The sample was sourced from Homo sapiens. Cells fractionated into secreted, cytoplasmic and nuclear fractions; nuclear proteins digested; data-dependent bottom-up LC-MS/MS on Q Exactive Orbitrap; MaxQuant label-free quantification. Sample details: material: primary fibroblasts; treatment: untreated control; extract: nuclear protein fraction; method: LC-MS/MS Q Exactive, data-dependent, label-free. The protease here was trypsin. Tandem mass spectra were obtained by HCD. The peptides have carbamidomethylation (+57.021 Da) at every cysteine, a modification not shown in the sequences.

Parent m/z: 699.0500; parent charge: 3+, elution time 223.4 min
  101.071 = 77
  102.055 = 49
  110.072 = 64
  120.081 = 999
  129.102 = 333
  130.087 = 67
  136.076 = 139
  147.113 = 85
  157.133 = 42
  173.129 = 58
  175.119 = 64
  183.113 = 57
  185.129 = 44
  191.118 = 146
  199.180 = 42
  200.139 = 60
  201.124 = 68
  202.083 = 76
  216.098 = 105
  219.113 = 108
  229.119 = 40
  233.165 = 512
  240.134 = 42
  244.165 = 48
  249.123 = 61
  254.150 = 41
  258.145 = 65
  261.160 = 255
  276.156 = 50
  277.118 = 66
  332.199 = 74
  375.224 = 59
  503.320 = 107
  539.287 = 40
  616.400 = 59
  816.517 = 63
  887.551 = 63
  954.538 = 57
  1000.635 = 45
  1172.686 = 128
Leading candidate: FLAFESN[+0.9840]IGDLASILKVEK, 0.95
Formula: C97H155N21O30 | Error: +1.6 ppm | Matched intensity: 81% | Organism: Homo sapiens | Measured neutral mass: 2094.128 Da | Order taken from the database: F1-L2, F4-I8, G9-D10, S13-I14
What each peak is: 147.113 -> y1; 276.156 -> y2; 375.224 -> y3; 503.320 -> y4; 616.400 -> y5; 816.517 -> y7; 887.551 -> y8; 1000.635 -> y9; 1172.686 -> y11; 261.160 -> b2; 332.199 -> b3; 129.102 -> y1-18; 130.087 -> y1-17; 258.145 -> y2-18; 233.165 -> a2; 157.133 -> int(LA-28); 173.129 -> int(SI-28); 183.113 -> int(SI-18); 185.129 -> int(LA); 191.118 -> int(AF-28); 201.124 -> int(SI); 219.113 -> int(AF); 229.119 -> int(N[+0.9840]I); 249.123 -> int(FE-28); 277.118 -> int(FE); 102.055 -> immonium E; 120.081 -> immonium F